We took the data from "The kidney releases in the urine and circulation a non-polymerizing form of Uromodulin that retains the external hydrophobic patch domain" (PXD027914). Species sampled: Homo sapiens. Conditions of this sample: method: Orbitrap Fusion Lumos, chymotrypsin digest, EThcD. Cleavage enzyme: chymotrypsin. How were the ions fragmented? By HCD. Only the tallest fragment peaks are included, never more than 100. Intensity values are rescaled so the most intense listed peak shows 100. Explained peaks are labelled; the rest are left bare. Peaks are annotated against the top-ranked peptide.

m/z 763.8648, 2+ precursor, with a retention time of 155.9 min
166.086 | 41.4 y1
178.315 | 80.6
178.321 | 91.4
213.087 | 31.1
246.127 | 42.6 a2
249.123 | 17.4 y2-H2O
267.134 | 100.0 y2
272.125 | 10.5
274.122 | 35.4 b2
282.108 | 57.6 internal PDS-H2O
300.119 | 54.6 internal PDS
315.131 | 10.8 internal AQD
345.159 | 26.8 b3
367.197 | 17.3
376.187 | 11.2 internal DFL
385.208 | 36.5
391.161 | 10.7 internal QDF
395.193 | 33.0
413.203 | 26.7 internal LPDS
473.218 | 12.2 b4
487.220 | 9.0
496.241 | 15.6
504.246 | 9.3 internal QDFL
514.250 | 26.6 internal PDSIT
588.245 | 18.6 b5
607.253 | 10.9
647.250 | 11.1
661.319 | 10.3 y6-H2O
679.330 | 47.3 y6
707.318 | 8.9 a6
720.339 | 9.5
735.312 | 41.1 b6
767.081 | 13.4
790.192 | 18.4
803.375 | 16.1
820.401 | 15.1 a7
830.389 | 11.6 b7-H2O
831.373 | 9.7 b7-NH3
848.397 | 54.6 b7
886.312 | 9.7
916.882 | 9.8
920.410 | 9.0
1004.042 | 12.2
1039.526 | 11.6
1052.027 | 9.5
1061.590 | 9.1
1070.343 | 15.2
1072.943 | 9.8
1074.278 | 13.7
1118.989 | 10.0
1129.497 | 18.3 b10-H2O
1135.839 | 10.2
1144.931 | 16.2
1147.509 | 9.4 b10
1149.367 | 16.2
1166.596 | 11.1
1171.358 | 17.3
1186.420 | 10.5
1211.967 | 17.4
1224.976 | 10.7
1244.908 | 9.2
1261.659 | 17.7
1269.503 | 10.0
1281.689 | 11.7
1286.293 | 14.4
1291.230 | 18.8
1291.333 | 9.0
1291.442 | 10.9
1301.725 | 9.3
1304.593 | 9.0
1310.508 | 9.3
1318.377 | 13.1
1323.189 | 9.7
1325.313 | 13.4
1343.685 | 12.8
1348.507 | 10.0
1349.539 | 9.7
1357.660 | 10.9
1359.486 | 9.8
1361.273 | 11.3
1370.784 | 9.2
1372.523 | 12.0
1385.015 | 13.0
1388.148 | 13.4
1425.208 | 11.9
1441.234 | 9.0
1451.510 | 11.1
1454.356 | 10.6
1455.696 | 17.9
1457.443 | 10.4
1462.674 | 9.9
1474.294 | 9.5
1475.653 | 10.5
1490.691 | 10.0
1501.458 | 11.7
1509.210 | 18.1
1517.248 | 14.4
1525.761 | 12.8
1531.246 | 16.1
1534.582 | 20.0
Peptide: C(cam)LAQDFLPDSITF
Probability correct: 0.99
Elemental formula: C69H103N15O22S
Calculated mass: 1525.7123 Da
Mass error: +1.8 ppm
Share of listed intensity explained: 40%
Termini: one end was not made by the enzyme
Order taken from the database: C1-L2, P8-S10